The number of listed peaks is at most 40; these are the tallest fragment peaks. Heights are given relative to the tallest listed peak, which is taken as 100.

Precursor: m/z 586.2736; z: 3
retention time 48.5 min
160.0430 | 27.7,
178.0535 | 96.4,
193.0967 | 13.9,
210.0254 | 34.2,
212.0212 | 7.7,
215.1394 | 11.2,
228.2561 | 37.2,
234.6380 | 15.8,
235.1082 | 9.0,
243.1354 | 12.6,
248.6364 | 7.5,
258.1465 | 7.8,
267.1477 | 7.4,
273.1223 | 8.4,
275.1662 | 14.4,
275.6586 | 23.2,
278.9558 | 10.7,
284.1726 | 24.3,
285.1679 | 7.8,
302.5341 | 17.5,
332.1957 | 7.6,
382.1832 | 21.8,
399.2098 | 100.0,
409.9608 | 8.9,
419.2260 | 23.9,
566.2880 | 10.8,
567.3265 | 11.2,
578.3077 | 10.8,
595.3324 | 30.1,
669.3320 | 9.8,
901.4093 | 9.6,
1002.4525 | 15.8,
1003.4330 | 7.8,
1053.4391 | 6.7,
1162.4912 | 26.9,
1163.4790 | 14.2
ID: QRNPVC[Carbamidomethyl]TD[Carbamidomethyl]YFSGQK
Estimated probability: 75%
Measured neutral mass: 1755.799 Da
Marked peaks: 235.1082: int FS; 248.6364: b4(2+); 258.1465: y2-NH3; 273.1223: int SGQ; 275.1662: y2; 285.1679: b2; 332.1957: y3; 382.1832: b3-NH3; 399.2098: b3; 419.2260: y4; 566.2880: y5; 578.3077: b5-NH3; 595.3324: b5; 901.4093: y7; 1002.4525: y8; 1162.4912: y9

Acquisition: Organism(s): Temnothorax nylanderi. The study asks how the cestode Anomotaenia brevis changes its ant intermediate host Temnothorax nylanderi, which lives longer and changes behaviour and colour when infected. Haemolymph proteomes of infected ants and uninfected ants were compared to find parasite-secreted proteins and shifts in host proteins. The proteins underwent trypsin digestion. The spectra come from Q Exactive HF, and fragmentation was by HCD.